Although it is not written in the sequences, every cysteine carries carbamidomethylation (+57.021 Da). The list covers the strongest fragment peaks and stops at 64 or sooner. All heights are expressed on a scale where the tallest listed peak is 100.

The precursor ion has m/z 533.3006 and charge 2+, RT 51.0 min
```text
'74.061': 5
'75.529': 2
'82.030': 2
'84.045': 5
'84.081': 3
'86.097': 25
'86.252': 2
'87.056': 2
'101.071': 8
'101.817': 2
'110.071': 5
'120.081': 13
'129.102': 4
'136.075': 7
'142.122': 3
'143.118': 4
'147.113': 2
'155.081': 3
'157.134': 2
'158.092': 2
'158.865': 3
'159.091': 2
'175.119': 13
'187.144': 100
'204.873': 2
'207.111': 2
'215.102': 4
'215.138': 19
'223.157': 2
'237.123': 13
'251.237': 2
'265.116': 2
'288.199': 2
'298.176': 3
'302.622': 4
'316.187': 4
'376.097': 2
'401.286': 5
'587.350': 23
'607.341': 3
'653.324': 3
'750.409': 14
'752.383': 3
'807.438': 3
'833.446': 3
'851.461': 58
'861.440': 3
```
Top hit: TITYGELLR (secure, 99%)
Modifications: none | Calculated mass: 1064.5866 Da | Precursor error: +0.0 ppm | Explained intensity: 76% | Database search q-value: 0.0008 | From protein: Acetyl-coenzyme A synthetase (ASPBRDRAFT_43884, A0A1L9UH34) | Residues whose order the peaks leave open: T1-I2, G5-E6
Interpreted peaks: a_2 at 187.144, y_7 at 851.461, L/I immonium at 86.097, y_5 at 587.350, b_2 at 215.138, y_6 at 750.409, y_1 at 175.119, int. TY-CO at 237.123, Y immonium at 136.075, y_3 at 401.286, a_1 at 74.061, E-H2O immonium at 84.045, b_3 at 316.187, b_3-H2O at 298.176, y_7-H2O at 833.446, y_1-NH3 at 158.092, y_2 at 288.199, int. TY at 265.116

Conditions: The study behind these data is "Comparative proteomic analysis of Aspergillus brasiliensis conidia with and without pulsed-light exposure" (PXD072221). The origin of the sample is Aspergillus brasiliensis CBS 101740. Sample conditions: strain: CBS 101740; material: conidia; treatment: pulsed light; dose: 1.24 J/cm2. Digest: trypsin. Instrument | Q Exactive HF.